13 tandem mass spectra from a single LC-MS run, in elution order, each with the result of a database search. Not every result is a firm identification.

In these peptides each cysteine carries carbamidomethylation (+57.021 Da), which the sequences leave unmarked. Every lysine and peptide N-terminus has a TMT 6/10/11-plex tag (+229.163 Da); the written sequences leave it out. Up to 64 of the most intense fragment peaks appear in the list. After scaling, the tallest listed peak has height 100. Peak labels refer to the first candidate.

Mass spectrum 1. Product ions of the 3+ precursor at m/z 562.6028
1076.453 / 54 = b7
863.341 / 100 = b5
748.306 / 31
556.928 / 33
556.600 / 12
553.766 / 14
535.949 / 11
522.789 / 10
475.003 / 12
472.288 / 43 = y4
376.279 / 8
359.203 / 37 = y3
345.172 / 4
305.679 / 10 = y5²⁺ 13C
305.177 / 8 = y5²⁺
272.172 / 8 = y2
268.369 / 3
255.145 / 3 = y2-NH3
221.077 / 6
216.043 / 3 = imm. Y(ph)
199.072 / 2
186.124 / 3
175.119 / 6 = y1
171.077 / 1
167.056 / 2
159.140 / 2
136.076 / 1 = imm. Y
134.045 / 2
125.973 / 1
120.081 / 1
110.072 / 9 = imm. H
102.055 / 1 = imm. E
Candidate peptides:
1. Y[+79.9663]SSSEVNHLSPR with an M+1 precursor [80%]

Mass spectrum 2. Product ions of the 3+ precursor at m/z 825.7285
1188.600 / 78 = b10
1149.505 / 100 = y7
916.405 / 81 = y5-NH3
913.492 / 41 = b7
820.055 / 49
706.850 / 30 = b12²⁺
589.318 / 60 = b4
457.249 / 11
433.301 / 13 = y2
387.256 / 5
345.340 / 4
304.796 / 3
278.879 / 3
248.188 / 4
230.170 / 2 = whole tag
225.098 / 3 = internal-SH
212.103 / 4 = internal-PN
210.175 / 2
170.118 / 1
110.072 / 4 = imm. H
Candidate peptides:
1. GSSQPNLSTSHSEQEY[+79.9663]GK with an M+1 precursor [90%]
Elemental formula: C95[13C]8H163N26[15N]2O40P; Cleavages seen: 6 of 17; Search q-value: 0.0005

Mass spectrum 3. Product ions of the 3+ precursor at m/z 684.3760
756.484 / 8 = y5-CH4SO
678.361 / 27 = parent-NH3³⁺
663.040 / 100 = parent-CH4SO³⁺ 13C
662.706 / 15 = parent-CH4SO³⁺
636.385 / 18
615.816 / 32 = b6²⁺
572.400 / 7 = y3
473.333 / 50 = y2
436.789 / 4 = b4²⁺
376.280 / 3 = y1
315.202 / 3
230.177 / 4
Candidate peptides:
1. VKGEY[+79.9663]DM[+15.9949]TVPK with an M+1 precursor [90%]
Elemental formula: C80[13C]12H152N16[15N]3O28PS; Cleavages seen: 5 of 10; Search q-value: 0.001

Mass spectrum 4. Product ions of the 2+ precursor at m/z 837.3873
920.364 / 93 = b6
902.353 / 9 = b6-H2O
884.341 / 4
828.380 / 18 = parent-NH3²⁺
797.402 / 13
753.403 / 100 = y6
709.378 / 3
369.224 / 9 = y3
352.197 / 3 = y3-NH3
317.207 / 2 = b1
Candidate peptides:
1. SSSY[+79.9663]ADPWTPPR with an M+1 precursor [80%]

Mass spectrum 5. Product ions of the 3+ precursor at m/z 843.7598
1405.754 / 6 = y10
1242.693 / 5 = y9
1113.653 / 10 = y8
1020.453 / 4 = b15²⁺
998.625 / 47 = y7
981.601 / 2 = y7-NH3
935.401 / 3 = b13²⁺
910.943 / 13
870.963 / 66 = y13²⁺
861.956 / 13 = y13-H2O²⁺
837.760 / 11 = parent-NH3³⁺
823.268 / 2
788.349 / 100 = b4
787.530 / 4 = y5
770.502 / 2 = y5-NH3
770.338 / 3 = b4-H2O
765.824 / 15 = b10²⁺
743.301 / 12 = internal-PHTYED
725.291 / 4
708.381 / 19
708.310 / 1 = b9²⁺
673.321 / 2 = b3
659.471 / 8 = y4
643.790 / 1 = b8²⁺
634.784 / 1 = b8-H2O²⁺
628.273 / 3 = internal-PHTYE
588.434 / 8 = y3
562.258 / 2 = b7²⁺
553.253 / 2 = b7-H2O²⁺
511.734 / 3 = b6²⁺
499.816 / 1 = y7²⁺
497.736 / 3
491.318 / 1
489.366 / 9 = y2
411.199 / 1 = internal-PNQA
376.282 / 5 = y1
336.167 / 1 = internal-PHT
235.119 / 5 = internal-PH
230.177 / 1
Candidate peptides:
1. TY[+79.9663]VDPHTYEDPNQAVLK with an M+1 precursor [99%]
Elemental formula: C105[13C]8H173N24[15N]2O37P; Cleavages seen: 12 of 16

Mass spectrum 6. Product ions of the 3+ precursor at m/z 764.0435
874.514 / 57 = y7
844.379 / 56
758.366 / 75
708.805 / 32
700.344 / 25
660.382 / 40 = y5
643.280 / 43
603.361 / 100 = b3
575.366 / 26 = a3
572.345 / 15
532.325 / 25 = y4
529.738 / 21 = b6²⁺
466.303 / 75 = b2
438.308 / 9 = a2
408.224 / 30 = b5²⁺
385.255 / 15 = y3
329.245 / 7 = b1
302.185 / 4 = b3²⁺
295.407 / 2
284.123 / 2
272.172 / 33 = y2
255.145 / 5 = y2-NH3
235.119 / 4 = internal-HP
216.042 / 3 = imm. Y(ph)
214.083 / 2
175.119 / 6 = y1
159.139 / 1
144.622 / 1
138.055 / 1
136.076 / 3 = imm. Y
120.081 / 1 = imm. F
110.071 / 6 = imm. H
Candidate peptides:
1. VHHPDY[+79.9663]NNELTQFLPR with an M+1 precursor [95%]
Elemental formula: C97[13C]4H151N27[15N]O31P; Cleavages seen: 11 of 15; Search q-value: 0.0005

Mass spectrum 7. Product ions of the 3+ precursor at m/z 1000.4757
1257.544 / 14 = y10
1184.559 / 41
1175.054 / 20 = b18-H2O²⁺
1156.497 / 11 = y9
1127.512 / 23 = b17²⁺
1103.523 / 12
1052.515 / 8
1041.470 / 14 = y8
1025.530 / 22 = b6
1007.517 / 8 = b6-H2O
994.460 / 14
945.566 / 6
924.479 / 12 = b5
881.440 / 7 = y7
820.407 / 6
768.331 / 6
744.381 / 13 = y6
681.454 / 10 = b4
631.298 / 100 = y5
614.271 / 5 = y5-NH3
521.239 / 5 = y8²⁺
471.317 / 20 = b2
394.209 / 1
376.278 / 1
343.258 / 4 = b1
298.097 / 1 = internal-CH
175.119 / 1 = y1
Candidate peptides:
1. LQPIY[+79.9663]TPNGGINYTDCHIPNNMR with an M+2 precursor [95%]
Elemental formula: C124[13C]4H199N35[15N]O41PS2; Cleavages seen: 12 of 22; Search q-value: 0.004

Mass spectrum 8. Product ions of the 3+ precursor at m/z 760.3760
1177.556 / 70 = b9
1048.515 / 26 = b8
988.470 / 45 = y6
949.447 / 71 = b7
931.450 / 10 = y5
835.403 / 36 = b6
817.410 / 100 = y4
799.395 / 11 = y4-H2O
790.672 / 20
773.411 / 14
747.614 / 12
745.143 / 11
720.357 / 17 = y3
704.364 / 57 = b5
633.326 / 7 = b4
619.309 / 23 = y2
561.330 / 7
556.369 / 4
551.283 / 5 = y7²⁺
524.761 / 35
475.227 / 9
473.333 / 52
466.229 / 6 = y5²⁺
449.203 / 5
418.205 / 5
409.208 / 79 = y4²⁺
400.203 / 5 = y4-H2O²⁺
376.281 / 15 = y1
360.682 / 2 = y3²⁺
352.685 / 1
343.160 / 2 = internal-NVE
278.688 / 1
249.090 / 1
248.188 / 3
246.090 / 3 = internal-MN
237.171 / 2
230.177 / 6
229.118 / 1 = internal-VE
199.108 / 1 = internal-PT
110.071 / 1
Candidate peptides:
1. MTNGAMNVEIGNPTY[+79.9663]K with an M+1 precursor [99%]
Elemental formula: C89[13C]8H159N22[15N]2O32PS2; Cleavages seen: 12 of 15; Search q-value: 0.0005

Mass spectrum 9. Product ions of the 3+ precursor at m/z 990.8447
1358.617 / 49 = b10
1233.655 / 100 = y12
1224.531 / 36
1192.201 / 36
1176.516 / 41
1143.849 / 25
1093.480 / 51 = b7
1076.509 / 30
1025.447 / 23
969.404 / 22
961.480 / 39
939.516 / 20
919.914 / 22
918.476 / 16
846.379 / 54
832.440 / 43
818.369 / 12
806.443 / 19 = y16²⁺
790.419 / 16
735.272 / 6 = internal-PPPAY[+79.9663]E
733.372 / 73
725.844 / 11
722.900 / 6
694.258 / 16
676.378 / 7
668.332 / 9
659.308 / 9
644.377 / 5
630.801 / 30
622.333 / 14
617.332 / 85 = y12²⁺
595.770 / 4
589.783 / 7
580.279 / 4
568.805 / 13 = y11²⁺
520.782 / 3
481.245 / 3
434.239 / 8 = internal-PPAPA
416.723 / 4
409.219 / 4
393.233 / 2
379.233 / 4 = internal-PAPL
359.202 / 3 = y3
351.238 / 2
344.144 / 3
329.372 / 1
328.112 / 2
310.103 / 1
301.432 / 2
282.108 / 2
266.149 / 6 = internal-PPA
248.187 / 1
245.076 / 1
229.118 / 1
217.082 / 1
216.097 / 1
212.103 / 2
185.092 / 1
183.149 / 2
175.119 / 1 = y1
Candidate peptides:
1. EPPPAY[+79.9663]EPPAPAPLPPPSAPSLQPSR with an M+1 precursor [60%]

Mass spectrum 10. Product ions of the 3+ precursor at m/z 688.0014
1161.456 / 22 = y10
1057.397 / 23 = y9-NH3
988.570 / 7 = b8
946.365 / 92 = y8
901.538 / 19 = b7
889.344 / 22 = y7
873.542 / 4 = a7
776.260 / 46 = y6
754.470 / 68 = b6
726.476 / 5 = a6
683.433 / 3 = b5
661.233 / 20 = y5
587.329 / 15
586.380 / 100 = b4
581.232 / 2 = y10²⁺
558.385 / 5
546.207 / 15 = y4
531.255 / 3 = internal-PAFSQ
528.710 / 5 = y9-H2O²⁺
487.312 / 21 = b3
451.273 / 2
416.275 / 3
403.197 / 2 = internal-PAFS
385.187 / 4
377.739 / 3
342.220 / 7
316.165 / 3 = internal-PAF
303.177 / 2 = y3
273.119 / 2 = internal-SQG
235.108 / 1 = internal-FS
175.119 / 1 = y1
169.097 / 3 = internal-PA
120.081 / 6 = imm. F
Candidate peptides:
1. SVAVPAFSQGLDDY[+79.9663]GAR [99%]
Elemental formula: C85[13C]4H138N22[15N]O31P; Cleavages seen: 13 of 16; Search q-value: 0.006

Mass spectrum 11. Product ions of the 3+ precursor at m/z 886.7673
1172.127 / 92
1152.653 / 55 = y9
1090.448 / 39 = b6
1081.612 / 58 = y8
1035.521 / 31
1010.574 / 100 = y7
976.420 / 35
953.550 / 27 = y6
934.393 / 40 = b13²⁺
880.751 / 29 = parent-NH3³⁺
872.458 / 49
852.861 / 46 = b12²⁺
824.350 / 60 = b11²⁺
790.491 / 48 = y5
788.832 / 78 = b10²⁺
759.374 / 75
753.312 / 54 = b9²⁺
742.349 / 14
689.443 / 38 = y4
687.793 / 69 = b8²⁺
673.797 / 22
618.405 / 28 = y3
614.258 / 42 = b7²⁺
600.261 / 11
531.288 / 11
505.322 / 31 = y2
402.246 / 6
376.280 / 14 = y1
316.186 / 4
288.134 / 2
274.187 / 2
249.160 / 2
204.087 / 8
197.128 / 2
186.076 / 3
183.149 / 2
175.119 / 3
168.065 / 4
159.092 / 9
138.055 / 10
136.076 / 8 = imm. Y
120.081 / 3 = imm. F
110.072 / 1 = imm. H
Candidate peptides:
1. MQQY[+79.9663]TEHFMAAGYTAIEK with an M+1 precursor [90%]
Elemental formula: C110[13C]8H180N25[15N]2O36PS2; Cleavages seen: 12 of 17; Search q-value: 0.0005

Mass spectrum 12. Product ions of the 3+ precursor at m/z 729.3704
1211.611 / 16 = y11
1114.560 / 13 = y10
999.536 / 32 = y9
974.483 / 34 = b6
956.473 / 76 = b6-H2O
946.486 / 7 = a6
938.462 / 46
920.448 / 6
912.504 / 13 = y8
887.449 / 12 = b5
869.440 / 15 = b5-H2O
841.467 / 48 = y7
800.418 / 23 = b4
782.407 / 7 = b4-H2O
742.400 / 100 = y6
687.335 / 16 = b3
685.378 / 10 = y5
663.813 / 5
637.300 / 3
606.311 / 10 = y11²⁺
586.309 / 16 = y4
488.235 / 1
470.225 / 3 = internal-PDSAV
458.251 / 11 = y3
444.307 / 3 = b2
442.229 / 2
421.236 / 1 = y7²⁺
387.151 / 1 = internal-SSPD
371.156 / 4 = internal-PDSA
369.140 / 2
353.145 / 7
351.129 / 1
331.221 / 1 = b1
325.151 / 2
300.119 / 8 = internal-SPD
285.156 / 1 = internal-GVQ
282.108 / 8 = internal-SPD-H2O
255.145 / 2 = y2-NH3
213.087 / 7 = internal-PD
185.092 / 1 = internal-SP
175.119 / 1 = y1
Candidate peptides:
1. TIY[+79.9663]LSSPDSAVGVQWPR with an M+1 precursor [99%]
Elemental formula: C93[13C]4H151N23[15N]O31P; Cleavages seen: 15 of 16; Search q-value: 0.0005

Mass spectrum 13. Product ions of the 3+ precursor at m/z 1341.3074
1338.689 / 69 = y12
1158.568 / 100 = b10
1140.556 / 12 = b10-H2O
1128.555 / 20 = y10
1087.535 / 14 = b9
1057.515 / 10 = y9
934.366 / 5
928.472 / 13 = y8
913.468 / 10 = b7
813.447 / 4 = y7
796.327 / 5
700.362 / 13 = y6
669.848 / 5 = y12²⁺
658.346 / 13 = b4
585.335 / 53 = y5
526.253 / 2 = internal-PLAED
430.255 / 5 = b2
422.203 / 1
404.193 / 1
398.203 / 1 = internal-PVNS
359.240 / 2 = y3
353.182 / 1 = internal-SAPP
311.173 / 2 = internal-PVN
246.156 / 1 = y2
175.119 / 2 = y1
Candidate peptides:
1. AEPMPSASSAPPASSLYSS[+79.9663]PVNSSAPLAEDIDPELAR with an M+1 precursor [30%]
2. AEPMPSASSAPPASSLY[+79.9663]SSPVNSSAPLAEDIDPELAR with an M+1 precursor [15%]
3. AEPMPSASSAPPASSLYSSPVNS[+79.9663]SAPLAEDIDPELAR with an M+1 precursor [10%]
4. AEPMPSASSAPPASSLYS[+79.9663]SPVNSSAPLAEDIDPELAR with an M+1 precursor [10%]

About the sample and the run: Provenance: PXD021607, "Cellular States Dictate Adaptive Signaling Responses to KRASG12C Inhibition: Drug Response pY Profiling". The sample under study is from Homo sapiens. The digesting enzyme was trypsin. Instrument | Q Exactive.